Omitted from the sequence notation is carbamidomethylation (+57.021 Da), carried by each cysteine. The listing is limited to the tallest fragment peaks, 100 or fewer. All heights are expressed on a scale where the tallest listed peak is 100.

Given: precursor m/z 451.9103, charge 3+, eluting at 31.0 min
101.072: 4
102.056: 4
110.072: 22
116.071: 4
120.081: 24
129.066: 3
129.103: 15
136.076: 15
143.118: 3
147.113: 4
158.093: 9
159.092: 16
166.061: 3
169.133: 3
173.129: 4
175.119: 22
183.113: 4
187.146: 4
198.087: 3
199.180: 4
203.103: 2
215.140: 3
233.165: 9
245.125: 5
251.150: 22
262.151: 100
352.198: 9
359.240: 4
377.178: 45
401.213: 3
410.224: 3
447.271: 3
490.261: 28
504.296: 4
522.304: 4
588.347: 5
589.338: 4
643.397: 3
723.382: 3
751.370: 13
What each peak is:
* 110.072 = imm H
* 158.093 = y1-17
* 175.119 = y1
* 187.146 = internal TL-28
* 215.140 = internal TL
* 245.125 = y2-17
* 251.150 = b2
* 262.151 = y2
* 352.198 = b3
* 377.178 = y3
* 447.271 = b4-18
* 490.261 = y4
* 504.296 = b5-18
* 522.304 = b5
* 723.382 = a7
* 751.370 = b7
Match: LHTLGDNLLDSR, 99%
Modifications: none
Elemental formula: C57H96N18O20
Error: +3.1 ppm
Intensity explained: 67%
Backbone bonds with an ion: 8 of 11
Protein: Laminin subunit beta-1 (Lamb1, P02469)
Location: 240-251
Protein's organism: Mus musculus

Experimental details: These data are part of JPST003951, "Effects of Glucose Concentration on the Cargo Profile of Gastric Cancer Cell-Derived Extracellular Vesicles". The sample was obtained from Mus musculus. Conditions of this sample: strain: GAN-KP gastric cancer cells; material: extracellular vesicles from conditioned medium. Digestion was done with trypsin. For these measurements the instrument was Q Exactive.